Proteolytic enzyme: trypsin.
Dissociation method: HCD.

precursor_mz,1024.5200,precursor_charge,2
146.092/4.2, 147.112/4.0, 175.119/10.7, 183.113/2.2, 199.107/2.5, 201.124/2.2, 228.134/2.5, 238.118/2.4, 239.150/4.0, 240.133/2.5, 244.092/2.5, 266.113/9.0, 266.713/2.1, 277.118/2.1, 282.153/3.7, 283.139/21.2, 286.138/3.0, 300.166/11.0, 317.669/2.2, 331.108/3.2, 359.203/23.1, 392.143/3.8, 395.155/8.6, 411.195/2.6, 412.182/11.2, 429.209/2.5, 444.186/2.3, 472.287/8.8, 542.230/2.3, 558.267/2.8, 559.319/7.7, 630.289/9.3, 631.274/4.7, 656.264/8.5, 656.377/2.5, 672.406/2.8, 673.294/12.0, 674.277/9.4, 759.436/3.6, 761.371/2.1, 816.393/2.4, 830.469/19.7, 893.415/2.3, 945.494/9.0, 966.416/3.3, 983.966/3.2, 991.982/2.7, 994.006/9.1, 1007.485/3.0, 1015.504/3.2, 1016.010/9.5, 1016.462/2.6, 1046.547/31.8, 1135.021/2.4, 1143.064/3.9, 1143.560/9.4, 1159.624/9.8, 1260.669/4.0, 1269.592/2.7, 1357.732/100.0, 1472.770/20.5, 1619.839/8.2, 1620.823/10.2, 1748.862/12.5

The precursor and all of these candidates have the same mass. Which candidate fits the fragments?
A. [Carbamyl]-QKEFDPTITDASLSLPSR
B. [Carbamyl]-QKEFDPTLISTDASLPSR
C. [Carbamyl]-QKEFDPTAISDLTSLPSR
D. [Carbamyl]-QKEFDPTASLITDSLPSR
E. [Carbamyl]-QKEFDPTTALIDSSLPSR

Answer: A

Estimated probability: 95%
What each peak is: 175.119 [y_1] | 183.113 [SL-18 internal] | 199.107 [PT internal] | 201.124 [SL internal] | 277.118 [EF internal] | 282.153 [b_2-18] | 283.139 [b_2-17] | 300.166 [b_2] | 359.203 [y_3] | 392.143 [EFD internal] | 411.195 [b_3-18] | 412.182 [b_3-17] | 429.209 [b_3] | 472.287 [y_4] | 558.267 [b_4-18] | 559.319 [y_5] | 672.406 [y_6] | 673.294 [b_5-18] | 674.277 [b_5-17] | 759.436 [y_7] | 830.469 [y_8] | 945.494 [y_9] | 1015.504 [parent-18^2] | 1016.010 [parent-17^2] | 1046.547 [y_10] | 1159.624 [y_11] | 1260.669 [y_12] | 1357.732 [y_13] | 1472.770 [y_14] | 1619.839 [y_15] | 1748.862 [y_16]